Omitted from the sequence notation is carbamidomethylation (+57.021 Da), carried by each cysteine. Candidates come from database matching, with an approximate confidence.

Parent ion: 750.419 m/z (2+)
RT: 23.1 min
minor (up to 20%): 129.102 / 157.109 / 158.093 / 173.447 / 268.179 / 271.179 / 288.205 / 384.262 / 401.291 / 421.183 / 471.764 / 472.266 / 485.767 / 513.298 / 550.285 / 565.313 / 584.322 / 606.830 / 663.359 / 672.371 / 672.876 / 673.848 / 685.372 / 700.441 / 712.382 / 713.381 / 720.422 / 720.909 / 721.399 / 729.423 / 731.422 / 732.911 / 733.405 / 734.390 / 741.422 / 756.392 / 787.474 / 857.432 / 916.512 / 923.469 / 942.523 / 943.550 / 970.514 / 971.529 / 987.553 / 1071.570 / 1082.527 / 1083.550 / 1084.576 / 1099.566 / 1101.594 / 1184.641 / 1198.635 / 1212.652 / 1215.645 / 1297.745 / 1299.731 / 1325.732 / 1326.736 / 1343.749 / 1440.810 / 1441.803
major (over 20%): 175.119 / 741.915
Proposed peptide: RKNNAESGIELLR
Match probability: 99%
Chemical formula: C62H110N22O21
Calculated mass: 1498.8216 Da
Intensity explained: 77%
Bond coverage: 12 of 12
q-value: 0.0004
Taxon: Fusobacterium nucleatum
Measured neutral mass: 1498.823 Da
Annotated peaks:
157.109,y1-H2O
158.093,y1-NH3
175.119,y1
268.179,b2-NH3
271.179,y2-NH3
288.205,y2
384.262,y3-NH3
401.291,y3
485.767,y9-NH3 2+
513.298,b4
550.285,b10 2+
584.322,b5
606.830,b11 2+
663.359,b12 2+
672.371,y12 2+
672.876,y12 2+ M+1
700.441,y6
713.381,b6
741.422,precursor-H2O 2+
741.915,precursor-NH3 2+
787.474,y7
857.432,b8
916.512,y8
942.523,a9
970.514,b9
987.553,y9
1071.570,a10
1082.527,b10-NH3
1084.576,y10-NH3
1099.566,b10
1101.594,y10
1198.635,y11-NH3
1212.652,b11
1215.645,y11
1325.732,b12
1326.736,y12-NH3
1343.749,y12

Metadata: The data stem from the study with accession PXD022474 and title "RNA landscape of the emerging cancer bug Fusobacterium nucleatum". Taxon: Fusobacterium nucleatum subsp. nucleatum ATCC 23726. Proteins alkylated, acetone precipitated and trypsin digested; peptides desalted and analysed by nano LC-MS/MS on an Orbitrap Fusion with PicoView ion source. Proteolysis: trypsin. Fragmentation by HCD; spectra measured on Orbitrap Fusion.